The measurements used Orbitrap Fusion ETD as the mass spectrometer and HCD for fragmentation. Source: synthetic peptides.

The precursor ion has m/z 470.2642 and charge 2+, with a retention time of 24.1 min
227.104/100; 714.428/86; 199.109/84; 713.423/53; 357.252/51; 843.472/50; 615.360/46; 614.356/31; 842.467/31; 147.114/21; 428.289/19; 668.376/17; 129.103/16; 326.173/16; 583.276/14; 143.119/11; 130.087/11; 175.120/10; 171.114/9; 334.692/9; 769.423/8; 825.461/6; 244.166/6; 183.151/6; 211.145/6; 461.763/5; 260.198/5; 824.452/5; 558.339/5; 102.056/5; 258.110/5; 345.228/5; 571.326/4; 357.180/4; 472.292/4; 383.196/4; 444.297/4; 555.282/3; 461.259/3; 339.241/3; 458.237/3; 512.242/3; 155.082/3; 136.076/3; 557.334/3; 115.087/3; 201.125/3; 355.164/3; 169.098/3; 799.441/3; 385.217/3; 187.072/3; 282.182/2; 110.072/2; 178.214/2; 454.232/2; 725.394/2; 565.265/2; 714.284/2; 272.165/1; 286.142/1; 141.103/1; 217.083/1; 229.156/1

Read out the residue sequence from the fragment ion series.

Charge 2+ and m/z 470.2642 put the neutral mass of the precursor at 938.514 Da.

y series, read from the C-terminus, beginning at water plus a proton (19.018):
y1 147.114: +128.096 = K
y2 260.198: +113.084 = L/I
y3 357.252: +97.054 = P
y4 428.289: +71.037 = A
y5 557.334: +129.045 = E
y6 614.356: +57.022 = G
y7 713.423: +99.067 = V
y8 842.467: +129.044 = E
Delta (MH+ - last y): 97.05 = P

b series read N-terminus first; origin at a proton (1.007):
b2 227.104: +226.097 = tentatively E + P, order unknown
b3 326.173: +99.069 = V
b4 383.196: +57.023 = G
b5 512.242: +129.046 = E
b6 583.276: +71.034 = A
Taking water and the last b ion from MH+ leaves 338.23 = unidentified residues

The match is PEVGEAPLK (calculated mass 938.507 Da). Telling L from I takes more than these masses.

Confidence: 0.99
Assignments: 102.056 [immonium E], 129.103 [y1-H2O], 130.087 [y1-NH3], 141.103 [AP-CO internal], 147.114 [y1], 169.098 [AP internal], 183.151 [PL-CO internal], 187.072 [GE internal], 199.109 [a2], 211.145 [PL internal], 227.104 [b2], 258.110 [GEA internal], 260.198 [y2], 282.182 [APL internal], 286.142 [EVG internal], 326.173 [b3], 339.241 [y3-H2O], 355.164 [GEAP internal], 357.180 [VGEA internal], 357.252 [y3], 383.196 [b4], 428.289 [y4], 461.259 [parent-H2O^2], 512.242 [b5], 555.282 [a6], 557.334 [y5], 565.265 [b6-H2O], 583.276 [b6], 614.356 [y6], 713.423 [y7], 824.452 [y8-H2O], 842.467 [y8]